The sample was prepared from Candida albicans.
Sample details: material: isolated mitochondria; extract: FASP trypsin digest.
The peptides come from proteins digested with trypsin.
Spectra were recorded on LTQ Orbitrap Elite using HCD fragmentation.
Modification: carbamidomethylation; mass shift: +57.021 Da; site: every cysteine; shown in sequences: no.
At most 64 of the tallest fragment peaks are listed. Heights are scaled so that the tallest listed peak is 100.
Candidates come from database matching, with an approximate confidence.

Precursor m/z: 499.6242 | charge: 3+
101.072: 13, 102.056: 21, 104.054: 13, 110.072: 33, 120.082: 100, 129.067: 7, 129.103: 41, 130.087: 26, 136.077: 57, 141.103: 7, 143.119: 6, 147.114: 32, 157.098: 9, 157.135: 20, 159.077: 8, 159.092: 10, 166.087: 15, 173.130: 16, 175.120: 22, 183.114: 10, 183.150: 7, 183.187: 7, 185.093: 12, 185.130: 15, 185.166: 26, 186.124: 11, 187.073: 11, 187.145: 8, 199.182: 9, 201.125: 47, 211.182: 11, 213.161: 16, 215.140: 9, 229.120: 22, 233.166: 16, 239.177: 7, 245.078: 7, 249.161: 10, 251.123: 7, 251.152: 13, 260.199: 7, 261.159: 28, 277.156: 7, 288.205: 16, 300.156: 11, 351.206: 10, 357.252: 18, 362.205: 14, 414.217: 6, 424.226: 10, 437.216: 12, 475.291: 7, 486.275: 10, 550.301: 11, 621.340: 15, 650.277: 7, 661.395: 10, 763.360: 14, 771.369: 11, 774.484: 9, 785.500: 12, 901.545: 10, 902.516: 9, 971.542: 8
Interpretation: IDAILHQIEIGFK [highly likely, 90%]
Modifications: none
Formula: C70H113N17O19
Calculated monoisotopic mass: 1495.8399 Da
Matched intensity: 38%
Bond coverage: 5 of 12
Protein match: Presequence protease, mitochondrial (CYM1, Q5A301)
Position in protein: 428-440
Organism: Candida albicans
Annotated peaks:
147.114 → y1
351.206 → y3
971.542 → y8
486.275 → y8^2
229.120 → b2
300.156 → b3
129.103 → y1-H2O
130.087 → y1-NH3
277.156 → y2-NH3
201.125 → a2
101.072 → immonium Q
102.056 → immonium E
110.072 → immonium H
120.082 → immonium F